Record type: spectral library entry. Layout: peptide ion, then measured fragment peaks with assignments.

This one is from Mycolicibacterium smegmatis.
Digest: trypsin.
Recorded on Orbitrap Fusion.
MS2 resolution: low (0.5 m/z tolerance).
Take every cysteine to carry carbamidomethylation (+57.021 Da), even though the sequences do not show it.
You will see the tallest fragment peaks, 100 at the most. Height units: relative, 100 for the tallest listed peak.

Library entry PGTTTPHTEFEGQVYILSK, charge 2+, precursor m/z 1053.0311
<pre>
mass 129.2 i 28
mass 130.1 i 17
mass 136.1 i 22 ion Imm-Y
mass 147.1 i 23 ion y1
mass 155.1 i 7 ion b2
mass 159.1 i 10
mass 169.1 i 11
mass 173.1 i 8
mass 175.1 i 41
mass 183.2 i 8
mass 185.1 i 13
mass 186.1 i 11
mass 201.2 i 11
mass 212.2 i 9
mass 216.1 i 14 ion y2-H2O
mass 234.2 i 29 ion y2
mass 235.1 i 19
mass 238.2 i 9 ion b3-H2O
mass 256.1 i 10 ion b3
mass 262.1 i 9
mass 277.1 i 13
mass 286.2 i 8
mass 313.2 i 9
mass 314.2 i 12
mass 329.2 i 9 ion a4 or y3-H2O
mass 339.2 i 12 ion b4-H2O
mass 347.2 i 40 ion y3
mass 348.2 i 11
mass 357.2 i 13 ion b4
mass 375.3 i 16
mass 387.4 i 14
mass 396.2 i 15
mass 405.3 i 9
mass 422.3 i 26
mass 440.2 i 23 ion b5-H2O
mass 444.3 i 10
mass 458.2 i 14 ion b5
mass 459.2 i 9
mass 460.3 i 21 ion y4
mass 472.4 i 10
mass 490.3 i 12
mass 517.3 i 9
mass 527.3 i 8 ion a6
mass 529.4 i 10
mass 531.3 i 9
mass 543.5 i 8
mass 585.5 i 8
mass 615.2 i 11
mass 619.7 i 13
mass 623.3 i 18 ion y5
mass 627.8 i 10
mass 629.0 i 12
mass 636.8 i 12
mass 644.6 i 14
mass 678.5 i 17
mass 683.4 i 22
mass 692.4 i 100 ion b7 or b13²⁺
mass 728.2 i 16
mass 741.8 i 45 ion b14²⁺
mass 742.5 i 20
mass 743.4 i 44
mass 744.4 i 23
mass 769.6 i 14
mass 793.6 i 15
mass 814.5 i 14
mass 823.6 i 23
mass 824.7 i 29 ion y14²⁺
mass 831.2 i 13
mass 878.7 i 11
mass 879.7 i 17
mass 880.6 i 10
mass 885.6 i 10
mass 911.1 i 22
mass 916.4 i 10
mass 943.6 i 11
mass 957.7 i 16
mass 958.7 i 15
mass 973.6 i 12
mass 993.5 i 20
mass 1001.6 i 11
mass 1025.6 i 21
mass 1042.6 i 14
mass 1044.4 i 17
mass 1090.9 i 23
mass 1091.9 i 27
mass 1092.9 i 15
mass 1105.7 i 9
mass 1122.7 i 13
mass 1123.7 i 13
mass 1147.5 i 9
mass 1173.8 i 7
mass 1186.7 i 8
mass 1188.7 i 10
mass 1198.6 i 12 ion b11
mass 1212.7 i 8
mass 1241.0 i 9
mass 1244.7 i 12
mass 1276.7 i 9
mass 1313.8 i 8
mass 1383.7 i 9 ion b13
</pre>
Estimated probability: 99%

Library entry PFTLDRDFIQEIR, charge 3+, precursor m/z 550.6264
<pre>
mass 120.2 i 7 ion Imm-F
mass 129.0 i 4
mass 130.0 i 4
mass 136.1 i 5
mass 141.0 i 2
mass 143.1 i 2
mass 147.1 i 3
mass 149.0 i 8
mass 157.2 i 2
mass 158.1 i 4
mass 159.1 i 4
mass 166.9 i 5
mass 171.1 i 3
mass 172.1 i 2
mass 173.1 i 2
mass 175.1 i 17 ion y1
mass 176.0 i 3
mass 183.1 i 5
mass 185.1 i 4
mass 187.1 i 10
mass 193.1 i 2
mass 199.1 i 2
mass 200.1 i 2
mass 201.0 i 2
mass 215.1 i 3
mass 217.2 i 46 ion a2
mass 218.2 i 5
mass 221.1 i 37
mass 222.0 i 3
mass 223.0 i 2
mass 225.1 i 11
mass 227.1 i 3
mass 238.2 i 3
mass 239.0 i 9
mass 240.1 i 2
mass 244.2 i 3
mass 245.3 i 6 ion b2
mass 246.1 i 3
mass 249.2 i 5
mass 271.2 i 5
mass 281.1 i 7
mass 288.2 i 32 ion y2
mass 295.1 i 15
mass 296.1 i 3
mass 299.0 i 6
mass 346.2 i 3 ion b3
mass 347.4 i 4
mass 355.0 i 7
mass 365.2 i 4
mass 369.1 i 9
mass 370.3 i 8
mass 417.2 i 4 ion y3
mass 418.2 i 2
mass 422.2 i 2
mass 423.3 i 3
mass 472.3 i 3
mass 474.9 i 3
mass 500.8 i 4
mass 529.3 i 3
mass 530.4 i 5
mass 539.1 i 23 ion y8²⁺
mass 540.0 i 3
mass 544.8 i 6
mass 545.5 i 6
mass 596.8 i 7
mass 601.4 i 5
mass 604.3 i 3
mass 617.3 i 4
mass 624.7 i 3
mass 644.4 i 5
mass 652.7 i 11 ion y10²⁺
mass 653.5 i 9
mass 658.3 i 7 ion y5
mass 681.4 i 6
mass 694.8 i 7
mass 703.6 i 100 ion y11²⁺
mass 704.6 i 9
mass 748.4 i 4
mass 755.2 i 3
mass 767.9 i 7
mass 768.5 i 20
mass 773.5 i 3
mass 777.1 i 82 ion y12²⁺
mass 778.0 i 18
mass 805.5 i 8 ion y6
mass 806.5 i 3 ion y6 iso1
mass 861.4 i 3
mass 871.5 i 3
mass 920.5 i 5 ion y7
mass 989.7 i 3
mass 993.5 i 2
mass 1008.6 i 2
mass 1017.5 i 3
mass 1090.7 i 3
mass 1091.5 i 3
mass 1118.6 i 10
mass 1119.7 i 4
mass 1136.6 i 3
mass 1175.7 i 3
mass 1265.6 i 5
</pre>
Estimated probability: 99%

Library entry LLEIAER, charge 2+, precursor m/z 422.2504
<pre>
mass 120.2 i 5
mass 129.2 i 6
mass 130.0 i 2
mass 133.3 i 1
mass 147.2 i 1
mass 154.0 i 1
mass 155.2 i 2
mass 157.1 i 3 ion y1-H2O
mass 158.1 i 11 ion y1-NH3
mass 171.2 i 1
mass 172.1 i 2
mass 173.1 i 6
mass 175.1 i 59 ion y1
mass 176.0 i 3
mass 182.1 i 1
mass 185.2 i 2
mass 186.1 i 2
mass 187.2 i 2
mass 197.1 i 8
mass 198.2 i 2
mass 199.2 i 94 ion a2
mass 200.2 i 5
mass 201.2 i 10
mass 213.5 i 1
mass 215.1 i 19
mass 224.2 i 1
mass 225.1 i 2
mass 226.1 i 3
mass 227.2 i 20 ion b2
mass 228.2 i 1
mass 242.2 i 2
mass 243.1 i 14
mass 244.0 i 3
mass 245.1 i 2
mass 248.4 i 1
mass 269.1 i 9
mass 287.2 i 8 ion y2-NH3
mass 296.2 i 4
mass 304.2 i 6 ion y2
mass 314.2 i 4
mass 340.2 i 5
mass 356.2 i 6 ion b3
mass 358.1 i 17 ion y3-NH3
mass 375.2 i 24 ion y3
mass 376.2 i 3 ion y3 iso1
mass 403.2 i 4
mass 416.2 i 2
mass 425.3 i 1
mass 427.4 i 1
mass 434.2 i 1
mass 443.2 i 2
mass 454.2 i 2
mass 471.4 i 3 ion y4-NH3
mass 488.3 i 55 ion y4
mass 489.3 i 10 ion y4 iso1
mass 501.6 i 1
mass 504.4 i 5
mass 542.0 i 1
mass 560.2 i 1
mass 599.4 i 15 ion y5-H2O
mass 600.3 i 7
mass 616.4 i 2
mass 617.3 i 100 ion y5
mass 618.3 i 21 ion y5 iso1
mass 619.0 i 2
mass 633.3 i 1
mass 672.6 i 1
mass 729.6 i 1
mass 730.5 i 31 ion y6
mass 731.4 i 7 ion y6 iso1
mass 746.6 i 1
</pre>
Estimated probability: 99%